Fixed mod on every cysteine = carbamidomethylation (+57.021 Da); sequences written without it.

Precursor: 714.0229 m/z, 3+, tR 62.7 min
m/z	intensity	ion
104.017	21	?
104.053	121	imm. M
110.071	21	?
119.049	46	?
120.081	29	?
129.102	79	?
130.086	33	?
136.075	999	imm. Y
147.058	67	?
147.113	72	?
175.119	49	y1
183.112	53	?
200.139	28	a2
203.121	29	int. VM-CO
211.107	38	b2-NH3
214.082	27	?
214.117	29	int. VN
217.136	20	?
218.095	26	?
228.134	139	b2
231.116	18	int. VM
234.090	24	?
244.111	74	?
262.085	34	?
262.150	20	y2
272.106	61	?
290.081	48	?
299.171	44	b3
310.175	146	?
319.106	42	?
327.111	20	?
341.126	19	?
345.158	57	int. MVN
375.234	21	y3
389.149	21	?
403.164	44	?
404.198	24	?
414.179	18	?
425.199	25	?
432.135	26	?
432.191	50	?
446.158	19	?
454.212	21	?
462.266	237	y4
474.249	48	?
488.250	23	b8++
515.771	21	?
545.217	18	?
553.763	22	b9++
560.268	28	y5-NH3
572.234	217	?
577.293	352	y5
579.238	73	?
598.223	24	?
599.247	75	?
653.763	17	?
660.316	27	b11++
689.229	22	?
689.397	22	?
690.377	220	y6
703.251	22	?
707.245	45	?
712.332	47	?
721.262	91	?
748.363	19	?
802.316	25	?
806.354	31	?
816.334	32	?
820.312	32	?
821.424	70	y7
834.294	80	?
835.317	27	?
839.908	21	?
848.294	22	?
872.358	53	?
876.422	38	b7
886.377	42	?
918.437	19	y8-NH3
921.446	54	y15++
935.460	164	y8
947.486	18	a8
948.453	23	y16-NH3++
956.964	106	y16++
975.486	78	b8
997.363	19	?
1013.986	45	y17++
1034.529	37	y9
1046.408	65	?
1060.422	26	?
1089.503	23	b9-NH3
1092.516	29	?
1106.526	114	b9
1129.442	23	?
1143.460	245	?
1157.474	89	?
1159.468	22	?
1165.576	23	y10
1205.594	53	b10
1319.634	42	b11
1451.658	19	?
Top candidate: LNAYEREVMVNMLN[Deamidated]SLSR
Confidence: 0.99
Molecular formula: C90H150N26O30S2 | Monoisotopic mass: 2139.0453 Da | Intensity explained: 54% | From protein: Sperm microtubule inner protein 6 (SPMIP6, Q8NCR6) | Observed mass: 2139.047 Da | Stretches of unproven order: Y4-E7

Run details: Sample from Homo sapiens. Recorded for this sample: material: ejaculated spermatozoa. Digest: trypsin. The peptide ions were fragmented by HCD.